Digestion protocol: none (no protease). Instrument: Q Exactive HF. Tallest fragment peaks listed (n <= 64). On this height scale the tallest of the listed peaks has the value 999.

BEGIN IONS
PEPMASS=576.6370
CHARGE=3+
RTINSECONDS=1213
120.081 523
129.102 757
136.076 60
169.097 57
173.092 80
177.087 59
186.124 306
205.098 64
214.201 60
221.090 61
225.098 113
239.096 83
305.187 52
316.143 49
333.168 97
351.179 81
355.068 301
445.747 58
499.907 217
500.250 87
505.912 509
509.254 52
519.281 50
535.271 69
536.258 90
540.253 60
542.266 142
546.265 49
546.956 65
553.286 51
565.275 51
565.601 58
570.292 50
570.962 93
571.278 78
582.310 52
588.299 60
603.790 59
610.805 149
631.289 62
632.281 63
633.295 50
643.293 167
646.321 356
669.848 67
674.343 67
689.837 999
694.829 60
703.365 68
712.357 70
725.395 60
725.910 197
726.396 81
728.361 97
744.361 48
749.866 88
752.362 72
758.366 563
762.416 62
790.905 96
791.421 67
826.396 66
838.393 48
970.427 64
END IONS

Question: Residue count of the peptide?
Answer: A total of 16 residues.

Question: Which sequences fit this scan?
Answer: FGGKYGIDKDKVDKSA, high

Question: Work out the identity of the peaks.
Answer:
m/z 177.087: y2
m/z 305.187: y3
m/z 519.281: y5
m/z 762.416: y7
m/z 445.747: y8^2+
m/z 588.299: y11^2+
m/z 669.848: y12^2+
m/z 790.905: y15^2+
m/z 205.098: b2
m/z 553.286: b5
m/z 838.393: b8
m/z 712.357: b13^2+
m/z 744.361: y7-H2O
m/z 725.395: y13-NH3^2+
m/z 535.271: b5-H2O
m/z 536.258: b5-NH3
m/z 646.321: b12-NH3^2+
m/z 703.365: b13-H2O^2+
m/z 570.962: parent-NH3^3+
m/z 120.081: Imm-F
m/z 136.076: Imm-Y

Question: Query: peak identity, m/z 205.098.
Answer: Ion: b2. m/z: 205.098. Corresponds to the first 2 residues (FG), charge 1+.